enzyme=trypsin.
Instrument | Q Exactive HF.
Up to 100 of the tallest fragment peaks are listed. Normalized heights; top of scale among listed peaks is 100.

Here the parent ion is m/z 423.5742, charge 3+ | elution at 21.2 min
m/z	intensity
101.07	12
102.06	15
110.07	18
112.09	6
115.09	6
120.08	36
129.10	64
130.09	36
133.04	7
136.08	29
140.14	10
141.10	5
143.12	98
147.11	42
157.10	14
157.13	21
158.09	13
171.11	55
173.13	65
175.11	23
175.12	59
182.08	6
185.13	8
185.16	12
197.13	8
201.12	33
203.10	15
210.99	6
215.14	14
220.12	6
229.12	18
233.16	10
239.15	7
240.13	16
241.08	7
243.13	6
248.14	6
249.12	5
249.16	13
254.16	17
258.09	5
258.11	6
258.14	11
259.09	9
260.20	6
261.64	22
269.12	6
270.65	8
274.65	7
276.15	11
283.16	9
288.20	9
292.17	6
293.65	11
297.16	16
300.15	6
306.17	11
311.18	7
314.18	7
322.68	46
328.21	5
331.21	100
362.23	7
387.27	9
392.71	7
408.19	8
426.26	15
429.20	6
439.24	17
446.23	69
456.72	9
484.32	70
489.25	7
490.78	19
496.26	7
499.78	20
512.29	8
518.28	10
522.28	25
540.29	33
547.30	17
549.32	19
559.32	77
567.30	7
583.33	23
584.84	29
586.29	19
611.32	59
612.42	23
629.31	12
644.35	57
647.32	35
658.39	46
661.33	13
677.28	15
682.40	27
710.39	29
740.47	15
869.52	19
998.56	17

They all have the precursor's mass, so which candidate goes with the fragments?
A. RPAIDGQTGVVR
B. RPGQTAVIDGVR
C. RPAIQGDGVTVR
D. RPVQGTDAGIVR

RPGQTAVIDGVR, labeled B. b and y ions that find a matching peak: 2 for A, 14 for B, 2 for C and 3 for D.

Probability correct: 0.99
Fragment assignments:
Imm-Q 101.07
Imm-R-NH3 112.09
y1-NH3 158.09
y1 175.12
b4 2+ 220.12
b2 254.16
b5-H2O 2+ 261.64
b5 2+ 270.65
b6-H2O 2+ 297.16
b6 2+ 306.17
b3 311.18
y3-NH3 314.18
y3 331.21
y4-NH3 429.20
b4 439.24
y4 446.23
a5 512.29
b5-H2O 522.28
b5 540.29
y5 559.32
a6 583.33
b6 611.32
y6 658.39
a7 682.40
b7 710.39
Probable second peptide in the scan: TTPC[Carbamidomethyl]LVR (2+, m/z 423.73): b2 203.10, b3 300.15, y3 387.27, y4 547.30, y5 644.35